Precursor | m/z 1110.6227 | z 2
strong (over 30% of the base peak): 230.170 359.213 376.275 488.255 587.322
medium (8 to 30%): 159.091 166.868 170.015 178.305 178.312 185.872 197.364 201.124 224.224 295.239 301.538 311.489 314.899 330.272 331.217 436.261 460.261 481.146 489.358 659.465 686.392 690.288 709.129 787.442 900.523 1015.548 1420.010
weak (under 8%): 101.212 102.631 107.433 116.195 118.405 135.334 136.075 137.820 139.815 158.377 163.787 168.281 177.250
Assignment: (+229.16)-EEVVTIDTWMQGLLK(+229.16) (0.99)
Calculated mass: 2219.2277 Da
Intensity explained: 62%
Measured neutral mass: 2219.231 Da
Order not shown by the fragments: T8-Q11, G12-L13
Ions assigned: [(376.275, "y1"), (489.358, "y2"), (659.465, "y4"), (359.213, "b1"), (488.255, "b2"), (587.322, "b3"), (686.392, "b4"), (787.442, "b5"), (900.523, "b6"), (1015.548, "b7"), (331.217, "a1"), (460.261, "a2"), (201.124, "internal-VT"), (159.091, "imm W"), (230.170, "tag ion")]

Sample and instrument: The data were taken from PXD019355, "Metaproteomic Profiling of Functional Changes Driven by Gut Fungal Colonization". Species sampled: Mus musculus. Experimental condition: material: jejunal tissue. enzyme=trypsin. The instrument in this experiment was Orbitrap Fusion Lumos; ions were fragmented by HCD.